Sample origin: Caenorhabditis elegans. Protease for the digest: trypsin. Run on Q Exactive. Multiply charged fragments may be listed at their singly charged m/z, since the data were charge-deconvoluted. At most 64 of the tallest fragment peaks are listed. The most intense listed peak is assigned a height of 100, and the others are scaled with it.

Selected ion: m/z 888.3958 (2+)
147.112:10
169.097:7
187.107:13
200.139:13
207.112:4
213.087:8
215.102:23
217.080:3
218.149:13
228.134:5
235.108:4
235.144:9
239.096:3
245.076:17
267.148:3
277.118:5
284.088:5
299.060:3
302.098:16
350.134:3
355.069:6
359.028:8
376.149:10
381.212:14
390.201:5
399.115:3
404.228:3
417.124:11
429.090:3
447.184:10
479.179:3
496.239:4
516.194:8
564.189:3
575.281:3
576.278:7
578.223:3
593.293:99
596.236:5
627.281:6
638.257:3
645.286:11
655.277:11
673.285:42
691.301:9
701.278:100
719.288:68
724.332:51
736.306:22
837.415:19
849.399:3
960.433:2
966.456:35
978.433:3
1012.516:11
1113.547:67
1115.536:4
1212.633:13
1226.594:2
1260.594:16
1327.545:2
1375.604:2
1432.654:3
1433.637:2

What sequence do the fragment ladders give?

At charge 2+, a precursor m/z of 888.3958 gives a neutral mass of 1774.777 Da.

y series (read from the C-terminus; start 19.018, water plus a proton):
y1 147.112: +128.094 = K
y2 218.149: +71.037 = A
y3 381.212: +163.063 = Y
y4 496.239: +115.027 = D
y5 593.293: +97.054 = P
y6 724.332: +131.039 = M
y7 837.415: +113.083 = L/I
y8 966.456: +129.041 = E
y10 1260.594: +294.138 = possibly F + F
y11 1375.604: +115.010 = D
Last y ion to whole peptide (MH+): 400.18 = a gap that this step does not resolve

Starting from a proton (1.007), the b series reads from the N-terminus:
b2 215.102: +214.095 = a gap that fits D + V (order open)
b ion 516.194: +301.092 = a gap that fits D + W (order open)

b 215.102 plus y 1375.604 differs from the neutral mass plus two protons by 186.09 = a gap that fits W, or S + V (order open)

That gives [214.095 Da][186.09 Da]D[294.138 Da]ELMPDYAK; these steps do not settle the rest. I and L are not distinguished.

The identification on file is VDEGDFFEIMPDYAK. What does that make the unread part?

Gap 214.095 -> VD (214.095)
Gap 186.09 -> EG (186.064)
Gap 294.138 -> FF (294.137)
Whole peptide: calculated 1774.776 Da, measured 1774.777.

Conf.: confident
Assignments: 147.112 (y1) | 187.107 (a2) | 200.139 (y2-H2O) | 207.112 (int YA-CO) | 213.087 (int PD) | 215.102 (b2) | 217.080 (int DE-CO) | 218.149 (y2) | 235.108 (int YA) | 245.076 (int DE) | 277.118 (int FE) | 284.088 (int DEG-H2O) | 302.098 (int DEG) | 350.134 (int DYA) | 376.149 (int PDY) | 381.212 (y3) | 390.201 (int FEI) | 417.124 (int DEGD) | 447.184 (int PDYA) | 496.239 (y4) | 516.194 (b5) | 575.281 (y5-H2O) | 593.293 (y5) | 724.332 (y6) | 837.415 (y7) | 966.456 (y8) | 1260.594 (y10) | 1375.604 (y11) | 1432.654 (y12)